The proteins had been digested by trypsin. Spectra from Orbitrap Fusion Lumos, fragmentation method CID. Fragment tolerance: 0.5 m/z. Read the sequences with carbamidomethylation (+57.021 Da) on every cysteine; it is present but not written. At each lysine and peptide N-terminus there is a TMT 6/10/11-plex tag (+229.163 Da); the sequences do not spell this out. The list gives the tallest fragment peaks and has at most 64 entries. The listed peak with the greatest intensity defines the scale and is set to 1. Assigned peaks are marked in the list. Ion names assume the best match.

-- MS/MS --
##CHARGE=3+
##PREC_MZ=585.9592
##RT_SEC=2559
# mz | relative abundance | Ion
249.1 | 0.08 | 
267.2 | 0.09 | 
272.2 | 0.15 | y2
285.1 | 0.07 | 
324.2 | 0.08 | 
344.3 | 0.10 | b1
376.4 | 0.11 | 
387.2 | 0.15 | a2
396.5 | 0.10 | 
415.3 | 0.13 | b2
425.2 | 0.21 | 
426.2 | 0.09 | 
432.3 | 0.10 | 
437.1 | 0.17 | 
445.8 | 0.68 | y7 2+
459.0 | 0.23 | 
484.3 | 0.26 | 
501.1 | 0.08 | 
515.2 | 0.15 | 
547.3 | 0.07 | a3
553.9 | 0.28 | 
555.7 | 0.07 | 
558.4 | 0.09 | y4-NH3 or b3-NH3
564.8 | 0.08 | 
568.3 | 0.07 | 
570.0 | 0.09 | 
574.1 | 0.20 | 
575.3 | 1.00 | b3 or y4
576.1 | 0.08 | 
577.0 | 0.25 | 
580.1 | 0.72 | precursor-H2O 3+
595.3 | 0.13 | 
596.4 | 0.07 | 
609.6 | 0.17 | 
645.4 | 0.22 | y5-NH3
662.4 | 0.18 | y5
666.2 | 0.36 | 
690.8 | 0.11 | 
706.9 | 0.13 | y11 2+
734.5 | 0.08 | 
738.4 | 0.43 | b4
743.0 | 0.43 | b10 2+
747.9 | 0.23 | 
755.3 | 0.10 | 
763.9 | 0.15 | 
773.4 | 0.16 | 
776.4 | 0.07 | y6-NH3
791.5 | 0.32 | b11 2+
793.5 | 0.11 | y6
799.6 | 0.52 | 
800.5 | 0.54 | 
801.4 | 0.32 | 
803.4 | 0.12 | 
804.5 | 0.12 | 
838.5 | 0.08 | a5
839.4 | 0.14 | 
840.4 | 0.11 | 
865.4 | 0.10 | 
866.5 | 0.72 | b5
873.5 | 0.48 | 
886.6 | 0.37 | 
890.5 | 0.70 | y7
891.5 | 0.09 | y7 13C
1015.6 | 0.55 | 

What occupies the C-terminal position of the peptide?
Arginine, i.e. R.

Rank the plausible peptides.
NACYQPMSFRPR (high)

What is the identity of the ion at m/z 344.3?
That's b1 at m/z 344.3, in other words the first residue (N), charge 1+.